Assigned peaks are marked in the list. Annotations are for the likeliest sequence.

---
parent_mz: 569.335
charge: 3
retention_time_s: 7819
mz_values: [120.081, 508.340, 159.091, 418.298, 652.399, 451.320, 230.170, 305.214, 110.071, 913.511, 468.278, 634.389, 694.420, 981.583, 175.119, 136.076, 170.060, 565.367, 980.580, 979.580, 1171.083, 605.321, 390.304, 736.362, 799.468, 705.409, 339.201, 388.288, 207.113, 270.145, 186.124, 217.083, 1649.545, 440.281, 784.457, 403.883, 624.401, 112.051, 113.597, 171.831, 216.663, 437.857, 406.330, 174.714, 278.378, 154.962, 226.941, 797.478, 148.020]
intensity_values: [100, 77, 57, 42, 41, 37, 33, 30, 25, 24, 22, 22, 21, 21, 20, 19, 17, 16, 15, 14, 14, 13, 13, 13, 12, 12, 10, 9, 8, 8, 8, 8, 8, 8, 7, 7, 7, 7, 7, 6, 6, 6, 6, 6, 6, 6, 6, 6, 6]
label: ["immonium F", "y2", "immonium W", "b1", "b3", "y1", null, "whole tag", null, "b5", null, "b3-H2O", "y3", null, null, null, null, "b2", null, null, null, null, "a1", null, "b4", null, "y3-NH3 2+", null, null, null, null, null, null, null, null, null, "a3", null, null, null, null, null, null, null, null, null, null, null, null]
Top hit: [TMTpro]-IFSFNVWGK[TMTpro] (confidence 99%)
PTMs: a TMTpro tag on the N-terminus and a TMTpro tag on K9; Calculated mass: 1704.9849 Da; Bonds covered: 8 of 8; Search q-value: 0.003; Protein match: B-cell receptor-associated protein 29 (BCAP29, Q9UHQ4); Stretches of unproven order: none

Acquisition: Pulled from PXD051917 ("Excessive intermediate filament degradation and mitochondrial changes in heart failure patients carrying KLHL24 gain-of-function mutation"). The sample under study is from Homo sapiens. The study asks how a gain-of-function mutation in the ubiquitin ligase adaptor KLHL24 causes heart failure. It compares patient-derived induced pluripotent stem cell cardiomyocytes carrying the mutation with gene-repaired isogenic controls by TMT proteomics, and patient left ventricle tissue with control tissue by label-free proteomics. The protease used was trypsin. Run on Orbitrap Exploris 480, fragmented with HCD.